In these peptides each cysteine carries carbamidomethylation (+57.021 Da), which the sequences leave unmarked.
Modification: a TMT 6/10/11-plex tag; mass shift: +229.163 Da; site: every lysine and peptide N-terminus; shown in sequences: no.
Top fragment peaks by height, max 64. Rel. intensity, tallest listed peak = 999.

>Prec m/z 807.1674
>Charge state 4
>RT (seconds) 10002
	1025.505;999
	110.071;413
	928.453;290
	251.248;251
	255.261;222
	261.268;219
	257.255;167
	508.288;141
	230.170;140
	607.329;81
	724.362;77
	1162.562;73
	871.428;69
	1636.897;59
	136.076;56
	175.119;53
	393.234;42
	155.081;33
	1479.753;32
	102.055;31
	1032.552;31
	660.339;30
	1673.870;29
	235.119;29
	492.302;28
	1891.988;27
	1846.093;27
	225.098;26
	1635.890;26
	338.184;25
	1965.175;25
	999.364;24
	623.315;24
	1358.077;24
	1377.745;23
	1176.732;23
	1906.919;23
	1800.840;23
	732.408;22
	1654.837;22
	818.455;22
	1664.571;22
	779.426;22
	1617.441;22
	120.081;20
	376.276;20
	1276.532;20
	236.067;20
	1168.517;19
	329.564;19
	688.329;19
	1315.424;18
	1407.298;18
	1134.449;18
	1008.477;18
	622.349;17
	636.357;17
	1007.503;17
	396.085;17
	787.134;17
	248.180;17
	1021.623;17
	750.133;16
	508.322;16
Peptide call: YVDKVLSAGEDLEADHPGFTDAVYR (confidence 99%)
Monoisotopic mass: 3224.6396 Da
Intensity explained: 63%
Bonds covered: 14 of 24
Protein match: phenylalanine 4-monooxygenase (MGAL_10B034355, A0A8B6G0G5)
Residues: 103-127
Measured neutral mass: 3224.640 Da
Order taken from the database: K4-L6, S7-D11, L12-D15, A22-V23
Labelled peaks:
y1	175.119
y2	338.184
y4	508.288
y5	623.315
y6	724.362
y7	871.428
y8	928.453
y9	1025.505
y10	1162.562
b1	393.234
b2	492.302
b3	607.329
b6	1176.732
b11	1635.890
b11++	818.455
b15++	1032.552
y9-H2O	1007.503
y9-NH3	1008.477
PG internal	155.081
HP internal	235.119
imm E	102.055
imm H	110.071
imm F	120.081
imm Y	136.076
cleaved tag	230.170

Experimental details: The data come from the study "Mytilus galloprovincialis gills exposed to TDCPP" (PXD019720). Material from Mytilus galloprovincialis was analysed. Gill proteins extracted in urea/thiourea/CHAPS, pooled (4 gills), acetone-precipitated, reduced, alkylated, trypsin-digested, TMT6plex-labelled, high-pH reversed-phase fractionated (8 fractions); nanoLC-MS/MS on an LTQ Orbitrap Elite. The sample: run type: fraction series; material: gills; mixed conditions: control, solvent control (acetone) and TDCPP 10 µg/L at 7 and 28 days; extract: high pH reversed-phase peptide fraction; fraction: fraction 4. Enzyme: trypsin. The experiment used LTQ Orbitrap Elite as its mass spectrometer.